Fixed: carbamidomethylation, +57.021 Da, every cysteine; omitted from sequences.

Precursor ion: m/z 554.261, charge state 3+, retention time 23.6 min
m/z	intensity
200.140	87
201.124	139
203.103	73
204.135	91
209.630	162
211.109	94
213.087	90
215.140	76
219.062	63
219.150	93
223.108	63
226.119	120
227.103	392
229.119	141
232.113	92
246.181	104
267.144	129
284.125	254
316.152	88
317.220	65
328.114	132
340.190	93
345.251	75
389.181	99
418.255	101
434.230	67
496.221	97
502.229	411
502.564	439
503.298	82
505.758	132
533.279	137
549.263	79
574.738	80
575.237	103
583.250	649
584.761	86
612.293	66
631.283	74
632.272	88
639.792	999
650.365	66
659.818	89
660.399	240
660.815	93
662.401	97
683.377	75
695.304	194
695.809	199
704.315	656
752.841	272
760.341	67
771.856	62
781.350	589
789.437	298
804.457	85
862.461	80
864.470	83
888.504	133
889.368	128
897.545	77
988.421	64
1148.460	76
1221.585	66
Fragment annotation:
y3 +SRR: 418.255
y3²⁺: 209.630
y4 +D: 533.279
y4²⁺: 267.144
y6²⁺ +ED: 389.181
y9²⁺ +CVE: 583.250
y10²⁺ +I: 639.792
y11²⁺ +E: 704.315
y12²⁺ +P: 752.841
y12³⁺: 502.229
y13²⁺ +G: 781.350
y5-NH3: 631.283
y7-NH3: 889.368
y9-NH3: 1148.460
y9-NH3²⁺: 574.738
y11-H2O²⁺: 695.304
VE-CO internal: 201.124
VE-H2O internal: 211.109
PE internal: 227.103
VE internal: 229.119
GPE internal: 284.125
PEI internal: 340.190
y12³⁺ isotope: 502.564
y9-NH3²⁺ isotope: 575.237
y11-H2O²⁺ isotope: 695.809
Sequence: VGPEICVEEDDSRR
Conf.: 99%
Also possible: none close
Formula: C66H109N21O27S
Calculated mass: 1659.7522 Da
Explained intensity: 64%
Bonds covered: 8 of 13
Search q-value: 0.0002
From protein: Apolipophorin isoform X1 (LOC113521068, A0A6J1X726)
Organism: Galleria mellonella

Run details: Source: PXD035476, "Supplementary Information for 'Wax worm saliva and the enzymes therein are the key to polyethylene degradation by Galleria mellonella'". The biological source of the sample is Galleria mellonella. Saliva diluted in Tris-Cl/NaCl/DTT/glycerol buffer; tryptic peptides separated on Easy-nLC 1000 with PepMap C18 (15 cm), 60 min gradient; Q Exactive HF, data-dependent top-15 HCD, positive mode; Sequest/Proteome Discoverer search. Sample conditions: material: saliva; time: larva; medium: beeswax. Protein digestion was performed with trypsin. MS instrument: Q Exactive HF.